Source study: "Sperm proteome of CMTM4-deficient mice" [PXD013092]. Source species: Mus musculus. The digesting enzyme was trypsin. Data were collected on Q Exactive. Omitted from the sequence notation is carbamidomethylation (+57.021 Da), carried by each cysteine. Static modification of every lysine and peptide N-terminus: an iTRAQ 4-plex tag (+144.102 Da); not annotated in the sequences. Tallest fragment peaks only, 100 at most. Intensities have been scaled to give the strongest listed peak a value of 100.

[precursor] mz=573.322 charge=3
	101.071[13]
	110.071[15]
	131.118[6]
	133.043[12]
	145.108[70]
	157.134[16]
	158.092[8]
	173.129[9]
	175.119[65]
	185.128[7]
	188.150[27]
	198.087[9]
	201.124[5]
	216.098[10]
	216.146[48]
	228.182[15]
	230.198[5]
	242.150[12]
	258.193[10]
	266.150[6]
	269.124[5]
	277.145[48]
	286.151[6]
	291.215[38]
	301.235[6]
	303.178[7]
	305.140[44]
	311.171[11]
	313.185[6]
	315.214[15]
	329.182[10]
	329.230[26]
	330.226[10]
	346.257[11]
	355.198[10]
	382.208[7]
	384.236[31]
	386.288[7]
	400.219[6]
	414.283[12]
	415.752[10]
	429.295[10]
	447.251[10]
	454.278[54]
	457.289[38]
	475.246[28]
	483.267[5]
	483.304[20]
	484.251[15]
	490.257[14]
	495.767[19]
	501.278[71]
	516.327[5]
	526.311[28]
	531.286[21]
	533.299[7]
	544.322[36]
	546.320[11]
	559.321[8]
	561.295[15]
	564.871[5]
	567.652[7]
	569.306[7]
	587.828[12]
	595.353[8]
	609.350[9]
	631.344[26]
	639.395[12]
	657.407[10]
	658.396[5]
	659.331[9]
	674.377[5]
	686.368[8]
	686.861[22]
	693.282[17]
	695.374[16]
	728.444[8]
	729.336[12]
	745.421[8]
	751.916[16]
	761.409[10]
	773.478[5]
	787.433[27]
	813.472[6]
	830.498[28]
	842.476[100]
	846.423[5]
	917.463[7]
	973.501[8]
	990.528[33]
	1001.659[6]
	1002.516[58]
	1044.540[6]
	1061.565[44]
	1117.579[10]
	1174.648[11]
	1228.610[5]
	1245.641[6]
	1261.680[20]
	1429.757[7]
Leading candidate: ALQSLACGKPTQR
Reliability: probable, 90%
Mods: only the fixed ones
Theoretical neutral mass: 1716.9549 Da
Explained intensity: 57%
Backbone bonds with an ion: 11 of 12
Neutral mass: 1716.944 Da
What each peak is:
y4 501.278
tag ion 145.108
y1 175.119
b1 216.146
y8 1061.565
b3 457.289
b4 544.322
y7 990.528
y6 830.498
b4-H2O 526.311
a1 188.150
y10²⁺ 631.344
b2 329.230
y11-NH3²⁺ 686.861
y8²⁺ 531.286
y10 1261.680
y7²⁺ 495.767
LA-CO internal 157.134
y12²⁺ 751.916
y11²⁺ 695.374
y4-NH3 484.251
ACGK internal 561.295
CGK internal 490.257
Q immonium 101.071
b5-H2O 639.395
y9²⁺ 587.828
C(cam) immonium 133.043
LQ internal 242.150
LQS-H2O internal 311.171
y9 1174.648
b5 657.407
GK internal 330.226
LQS internal 329.182
a3 429.295
QS internal 216.098
y6²⁺ 415.752
SL-CO internal 173.129
b9²⁺ 609.350
QS-H2O internal 198.087
b6 728.444
y7-NH3 973.501
y11-H2O²⁺ 686.368
y1-NH3 158.092
LA internal 185.128
y2 303.178
precursor-NH3³⁺ 567.652
y6-NH3 813.472
a2 301.235
y8-NH3 1044.540
QSLA internal 400.219
y2-NH3 286.151
SL internal 201.124
a4 516.327
y5 773.478
y4-H2O 483.267